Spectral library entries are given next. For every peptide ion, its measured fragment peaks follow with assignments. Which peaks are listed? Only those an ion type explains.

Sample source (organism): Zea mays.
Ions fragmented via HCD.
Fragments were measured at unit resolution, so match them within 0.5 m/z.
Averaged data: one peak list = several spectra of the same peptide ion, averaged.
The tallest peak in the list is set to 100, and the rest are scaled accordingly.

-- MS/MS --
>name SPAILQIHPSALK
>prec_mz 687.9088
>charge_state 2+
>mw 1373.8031
1) '130.12' '24' y1-NH3
2) '243.09' '28' y2-NH3
3) '341.13' '80' a4
4) '369.16' '100' b4
5) '610.31' '28' b6
6) '652.31' '75' y6
7) '765.41' '60' y7
8) '766.40' '25' y7 13C
9) '860.45' '44' b8
10) '861.44' '24' b8 13C
11) '893.49' '78' y8
12) '894.42' '38' y8 13C
13) '1190.67' '32' y11
Conf.: 99%

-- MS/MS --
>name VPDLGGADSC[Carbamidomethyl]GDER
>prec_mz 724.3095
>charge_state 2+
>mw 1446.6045
1) '287.24' '5' y2-NH3
2) '294.31' '5' b3-H2O
3) '304.20' '63' y2
4) '425.34' '8' b4
5) '511.41' '8' a6
6) '539.41' '4' b6
7) '626.39' '8' y12++
8) '675.06' '75' y13++
9) '706.45' '6' y6-NH3
10) '707.45' '7' b8-H2O
11) '838.41' '29' y7
12) '839.42' '8' y7 13C
13) '966.44' '33' y9
14) '967.48' '13' y9 13C
15) '1023.49' '100' y10
16) '1024.50' '43' y10 13C
17) '1136.55' '34' y11
18) '1137.57' '20' y11 13C
19) '1144.58' '6' b12
20) '1251.56' '42' y12
21) '1252.56' '21' y12 13C
22) '1348.68' '8' y13
23) '1349.60' '3' y13 13C
Conf.: 99%

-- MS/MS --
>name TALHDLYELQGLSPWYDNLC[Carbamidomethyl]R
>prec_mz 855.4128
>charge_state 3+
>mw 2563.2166
1) '110.19' '8' imm H
2) '136.04' '23' imm Y
3) '159.05' '23' imm W
4) '173.06' '13' b2
5) '175.03' '16' y1
6) '258.15' '14' a3
7) '448.10' '11' y3
8) '472.33' '15' b8++
9) '538.17' '26' b5
10) '562.33' '98' y4
11) '563.29' '26' y4 13C
12) '621.48' '36' b11++
13) '651.31' '24' b6
14) '652.28' '12' b6 13C
15) '677.25' '25' y5
16) '678.35' '12' y5 13C
17) '811.56' '9' y13++
18) '814.44' '22' b7
19) '815.52' '13' b7 13C
20) '823.36' '9' y6-NH3
21) '840.35' '51' y6
22) '841.22' '31' y6 13C
23) '943.41' '61' b8
24) '944.37' '36' b8 13C
25) '1026.35' '31' y7
26) '1056.53' '26' b9
27) '1123.50' '100' y8
28) '1124.43' '84' y8 13C
29) '1184.62' '37' b10
30) '1185.59' '14' b10 13C
31) '1210.43' '40' y9
32) '1211.52' '37' y9 13C
33) '1241.64' '25' b11
34) '1242.55' '20' b11 13C
Conf.: 99%

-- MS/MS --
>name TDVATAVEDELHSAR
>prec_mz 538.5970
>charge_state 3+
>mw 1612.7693
1) '175.13' '69' y1
2) '189.14' '28' a2
3) '217.14' '57' b2
4) '316.24' '24' b3
5) '333.27' '32' y3
6) '414.34' '13' y7++
7) '470.31' '47' y4
8) '478.99' '18' y8++
9) '528.43' '38' y9++
10) '614.62' '37' y11++
11) '649.79' '24' y12++
12) '712.50' '35' y6
13) '827.53' '52' y7
14) '828.47' '16' y7 13C
15) '956.52' '100' y8
16) '957.53' '25' y8 13C
17) '1055.58' '45' y9
18) '1056.51' '16' y9 13C
19) '1126.63' '19' y10
Conf.: 99%